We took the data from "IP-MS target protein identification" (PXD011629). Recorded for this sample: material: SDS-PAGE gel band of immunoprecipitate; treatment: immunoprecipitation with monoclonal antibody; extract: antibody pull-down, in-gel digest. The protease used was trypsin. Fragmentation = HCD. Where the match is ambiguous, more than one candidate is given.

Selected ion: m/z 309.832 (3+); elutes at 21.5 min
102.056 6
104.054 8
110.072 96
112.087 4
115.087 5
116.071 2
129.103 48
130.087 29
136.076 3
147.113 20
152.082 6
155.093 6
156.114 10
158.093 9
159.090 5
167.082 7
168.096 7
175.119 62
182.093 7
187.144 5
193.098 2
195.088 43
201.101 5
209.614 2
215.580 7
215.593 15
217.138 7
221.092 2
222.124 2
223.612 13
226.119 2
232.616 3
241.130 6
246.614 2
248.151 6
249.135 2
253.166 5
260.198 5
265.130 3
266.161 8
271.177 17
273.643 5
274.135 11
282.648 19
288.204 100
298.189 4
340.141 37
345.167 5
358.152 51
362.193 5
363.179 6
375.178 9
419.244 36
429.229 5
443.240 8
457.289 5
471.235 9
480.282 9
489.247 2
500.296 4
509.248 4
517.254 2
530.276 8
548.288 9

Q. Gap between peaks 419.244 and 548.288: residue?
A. Observed difference: 129.044. Matching residue: glutamate (E). Residue mass: 129.043.

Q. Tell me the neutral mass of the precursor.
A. (m/z − 1.00728) × 3 = 926.474 Da.

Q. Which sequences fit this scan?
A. HKNEMLR
Assignment confidence: almost certain

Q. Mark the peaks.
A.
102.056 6 imm(E)
104.054 8 imm(M)
110.072 96 imm(H)
112.087 4 imm(R-NH3)
115.087 5 unknown
116.071 2 unknown
129.103 48 unknown
130.087 29 unknown
136.076 3 unknown
147.113 20 unknown
152.082 6 unknown
155.093 6 unknown
156.114 10 unknown
158.093 9 y1-NH3
159.090 5 unknown
167.082 7 unknown
168.096 7 unknown
175.119 62 y1
182.093 7 b3-NH3^2+
187.144 5 unknown
193.098 2 unknown
195.088 43 unknown
201.101 5 unknown
209.614 2 unknown
215.580 7 unknown
215.593 15 unknown
217.138 7 unknown
221.092 2 unknown
222.124 2 unknown
223.612 13 unknown
226.119 2 unknown
232.616 3 unknown
241.130 6 unknown
246.614 2 b4-NH3^2+
248.151 6 b2-H2O
249.135 2 b2-NH3
253.166 5 unknown
260.198 5 unknown
265.130 3 unknown
266.161 8 b2
271.177 17 y2-NH3
273.643 5 unknown
274.135 11 unknown
282.648 19 unknown
288.204 100 y2
298.189 4 unknown
340.141 37 unknown
345.167 5 unknown
358.152 51 unknown
362.193 5 b3-H2O
363.179 6 b3-NH3
375.178 9 unknown
419.244 36 y3
429.229 5 unknown
443.240 8 unknown
457.289 5 unknown
471.235 9 unknown
480.282 9 unknown
489.247 2 unknown
500.296 4 unknown
509.248 4 b4
517.254 2 unknown
530.276 8 y4-H2O
548.288 9 y4

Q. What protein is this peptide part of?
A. ATPase family AAA domain-containing protein 3A (ATAD3A, Q9NVI7, Homo sapiens), residues 182 to 188 (other genes whose proteins hold it: 2).

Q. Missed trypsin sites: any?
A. 1 found, after K2.

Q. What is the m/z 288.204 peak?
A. The ion at m/z 288.204 is y2, corresponding to the last 2 residues (LR), charge 1+.